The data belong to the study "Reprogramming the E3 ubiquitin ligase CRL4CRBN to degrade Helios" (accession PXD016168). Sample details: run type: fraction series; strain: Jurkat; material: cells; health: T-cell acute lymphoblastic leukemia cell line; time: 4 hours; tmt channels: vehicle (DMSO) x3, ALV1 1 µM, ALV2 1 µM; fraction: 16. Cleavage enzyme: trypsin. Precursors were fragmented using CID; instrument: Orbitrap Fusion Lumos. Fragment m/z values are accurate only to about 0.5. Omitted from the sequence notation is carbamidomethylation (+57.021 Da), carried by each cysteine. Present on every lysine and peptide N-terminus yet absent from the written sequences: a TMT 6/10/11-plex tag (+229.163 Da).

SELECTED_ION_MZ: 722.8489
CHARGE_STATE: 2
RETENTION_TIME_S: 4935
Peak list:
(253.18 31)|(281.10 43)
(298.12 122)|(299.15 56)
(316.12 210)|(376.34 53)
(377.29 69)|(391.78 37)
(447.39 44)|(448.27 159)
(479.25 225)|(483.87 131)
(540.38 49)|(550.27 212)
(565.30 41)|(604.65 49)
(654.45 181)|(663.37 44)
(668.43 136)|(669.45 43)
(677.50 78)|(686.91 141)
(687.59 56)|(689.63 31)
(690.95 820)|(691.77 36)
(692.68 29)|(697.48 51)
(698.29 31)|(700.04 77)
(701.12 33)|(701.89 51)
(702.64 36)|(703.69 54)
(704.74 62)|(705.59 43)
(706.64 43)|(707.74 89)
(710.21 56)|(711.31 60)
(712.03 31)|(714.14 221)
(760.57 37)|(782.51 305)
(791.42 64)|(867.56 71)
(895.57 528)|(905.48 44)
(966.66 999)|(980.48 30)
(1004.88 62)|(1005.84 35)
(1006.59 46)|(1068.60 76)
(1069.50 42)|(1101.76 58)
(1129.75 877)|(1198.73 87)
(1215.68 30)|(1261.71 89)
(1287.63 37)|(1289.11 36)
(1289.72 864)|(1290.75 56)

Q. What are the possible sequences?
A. FYNAGLAYCH
Estimated probability: 99%

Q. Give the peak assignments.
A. b7 (966.66) | b8 (1129.75) | b9 (1289.72) | b6 (895.57) | b5 (782.51) | y3 (479.25) | p-H2O²⁺ (714.14) | y4 (550.27) | y2 (316.12) | b3 (654.45) | y2-H2O (298.12) | a9 (1261.71) | y9 (1068.60) | a6 (867.56) | b1 (377.29) | y7 (791.42) | b9 13C (1290.75) | a4 (697.48) | b2 (540.38) | y5 (663.37) | y8 (905.48) | y9 13C (1069.50)

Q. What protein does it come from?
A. Retinol dehydrogenase 11 (RDH11, Q8TC12), residues 195 to 204.

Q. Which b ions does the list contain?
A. b1, b2, b3, b5, b6, b7, b8 and b9.

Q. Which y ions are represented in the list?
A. y2, y3, y4, y5, y7, y8 and y9.